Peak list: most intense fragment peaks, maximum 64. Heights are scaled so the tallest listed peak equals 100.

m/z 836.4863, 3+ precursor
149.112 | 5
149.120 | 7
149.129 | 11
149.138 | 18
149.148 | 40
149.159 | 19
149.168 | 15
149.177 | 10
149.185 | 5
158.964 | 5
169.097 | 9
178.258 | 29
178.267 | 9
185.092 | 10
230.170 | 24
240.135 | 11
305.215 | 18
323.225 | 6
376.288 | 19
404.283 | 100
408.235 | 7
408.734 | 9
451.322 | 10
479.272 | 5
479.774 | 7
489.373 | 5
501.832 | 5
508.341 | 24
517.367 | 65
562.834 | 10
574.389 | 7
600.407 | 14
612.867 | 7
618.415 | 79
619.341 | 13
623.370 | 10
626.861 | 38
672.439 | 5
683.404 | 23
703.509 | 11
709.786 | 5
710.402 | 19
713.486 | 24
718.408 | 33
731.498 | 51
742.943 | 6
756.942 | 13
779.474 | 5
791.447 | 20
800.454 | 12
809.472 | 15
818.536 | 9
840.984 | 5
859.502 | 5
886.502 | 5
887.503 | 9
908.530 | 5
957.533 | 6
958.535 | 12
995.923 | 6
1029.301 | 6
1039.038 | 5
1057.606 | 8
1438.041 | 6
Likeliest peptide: [+304.2071]-K[+304.2071]DNTGQIFSVVSN[+0.9840]GK[+304.2071], confident, 99%
Formula: C92[13C]21H186N22[15N]6O34 | Calculated monoisotopic mass: 2506.4213 Da | Bonds covered: 10 of 14 | Taxon: Mus musculus | Order not shown by the fragments: K1-G5
Fragment assignments:
* 451.322 = y1
* 508.341 = y2
* 623.370 = y3
* 710.402 = y4
* 809.472 = y5
* 908.530 = y6
* 562.834 = b5(2+)
* 626.861 = b6(2+)
* 683.404 = b7(2+)
* 756.942 = b8(2+)
* 800.454 = b9(2+)
* 840.984 = b10-H2O(2+)
* 305.215 = whole tag

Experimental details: Organism: Mus musculus. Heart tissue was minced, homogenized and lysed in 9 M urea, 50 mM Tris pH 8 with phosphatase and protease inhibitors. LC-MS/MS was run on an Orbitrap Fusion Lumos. Conditions of this sample: material: heart. The protein sample was treated with trypsin for digestion. These are HCD spectra acquired on Orbitrap Fusion Lumos.